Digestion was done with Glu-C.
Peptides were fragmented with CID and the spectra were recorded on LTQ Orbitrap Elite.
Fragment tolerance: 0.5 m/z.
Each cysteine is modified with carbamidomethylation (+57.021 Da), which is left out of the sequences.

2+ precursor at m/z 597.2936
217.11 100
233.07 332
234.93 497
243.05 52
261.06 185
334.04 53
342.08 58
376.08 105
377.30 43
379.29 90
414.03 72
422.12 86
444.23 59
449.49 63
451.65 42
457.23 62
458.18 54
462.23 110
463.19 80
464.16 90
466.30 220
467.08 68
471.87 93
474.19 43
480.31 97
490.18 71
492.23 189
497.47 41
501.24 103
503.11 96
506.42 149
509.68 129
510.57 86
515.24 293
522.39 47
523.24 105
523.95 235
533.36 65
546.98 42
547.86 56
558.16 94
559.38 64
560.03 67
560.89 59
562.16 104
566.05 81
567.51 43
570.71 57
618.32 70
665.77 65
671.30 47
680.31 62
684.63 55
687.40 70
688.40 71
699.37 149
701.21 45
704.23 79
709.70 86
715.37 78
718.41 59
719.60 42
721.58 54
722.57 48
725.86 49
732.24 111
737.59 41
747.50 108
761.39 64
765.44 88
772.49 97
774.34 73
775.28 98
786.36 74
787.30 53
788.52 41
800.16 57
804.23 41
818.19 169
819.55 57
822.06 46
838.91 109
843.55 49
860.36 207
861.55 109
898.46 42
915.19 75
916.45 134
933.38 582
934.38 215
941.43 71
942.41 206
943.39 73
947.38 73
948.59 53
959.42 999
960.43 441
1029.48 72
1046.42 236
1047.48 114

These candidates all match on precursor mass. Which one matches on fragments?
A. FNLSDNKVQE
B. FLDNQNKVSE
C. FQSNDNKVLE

The peptide is FLDNQNKVSE (B).

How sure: 99%
Assigned peaks:
959.42	b8
933.38	y8
234.93	y2
960.43	b8 M+1
233.07	a2
1046.42	y9 or b9
523.95	y9^2 or b9^2
934.38	y8 M+1
860.36	b7
942.41	b8-NH3
261.06	b2
818.19	y7
732.24	b6
462.23	y4
861.55	b7 M+1
376.08	b3
480.31	b8^2
558.16	y5-H2O
943.39	b8-NH3 M+1
490.18	b4
941.43	b8-H2O
618.32	b5
444.23	y4-H2O
334.04	y3
243.05	b2-H2O